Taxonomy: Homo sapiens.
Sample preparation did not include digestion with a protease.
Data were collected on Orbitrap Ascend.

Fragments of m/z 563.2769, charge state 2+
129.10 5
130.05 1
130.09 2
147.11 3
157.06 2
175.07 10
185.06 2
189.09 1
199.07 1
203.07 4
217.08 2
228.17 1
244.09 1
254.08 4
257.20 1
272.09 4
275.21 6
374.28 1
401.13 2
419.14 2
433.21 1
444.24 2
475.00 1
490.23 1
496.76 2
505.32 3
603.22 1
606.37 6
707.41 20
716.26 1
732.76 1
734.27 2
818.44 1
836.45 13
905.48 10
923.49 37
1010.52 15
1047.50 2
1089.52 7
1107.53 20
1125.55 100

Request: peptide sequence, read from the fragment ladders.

Neutral mass 1124.539 Da (precursor m/z 563.2769, 2+).

y series, C-terminal end first, starting from the mass of water plus a proton (19.018):
y1 147.11: +128.09 = K
y2 275.21: +128.10 = K
y3 374.28: +99.07 = V
y4 505.32: +131.04 = M
y5 606.37: +101.05 = T
y6 707.41: +101.04 = T
y7 836.45: +129.04 = E
y8 923.49: +87.04 = S
y9 1010.52: +87.03 = S
What is left from the last y ion to MH+: 115.03 = D

b ions read from the N-terminal end; the starting point is a proton (1.007):
b2 203.07: +202.06 = a gap (could be A + M, or C + V, or D + S, in either order)
b4 419.14: +216.07 = a gap (could be D + T, or E + S, in either order)

The assignment is DSSETTMVKK, and calculation gives its mass as 1124.538 Da.

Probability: 0.99
Labelled peaks: 129.10 (y(1)-H2O) | 130.09 (y(1)-NH3) | 147.11 (y(1)) | 175.07 (a(2)) | 185.06 (b(2)-H2O) | 189.09 (internal SE-CO) | 199.07 (internal SE-H2O) | 203.07 (b(2)) | 217.08 (internal SE) | 228.17 (internal VK) | 257.20 (y(2)-H2O) | 272.09 (b(3)-H2O) | 275.21 (y(2)) | 374.28 (y(3)) | 401.13 (b(4)-H2O) | 419.14 (b(4)) | 433.21 (internal TTMV) | 490.23 (b(9)²⁺) | 496.76 (y(9)-H2O²⁺) | 505.32 (y(4)) | 603.22 (b(6)-H2O) | 606.37 (y(5)) | 707.41 (y(6)) | 734.27 (b(7)-H2O) | 818.44 (y(7)-H2O) | 836.45 (y(7)) | 905.48 (y(8)-H2O) | 923.49 (y(8)) | 1010.52 (y(9)) | 1125.55 (precursor)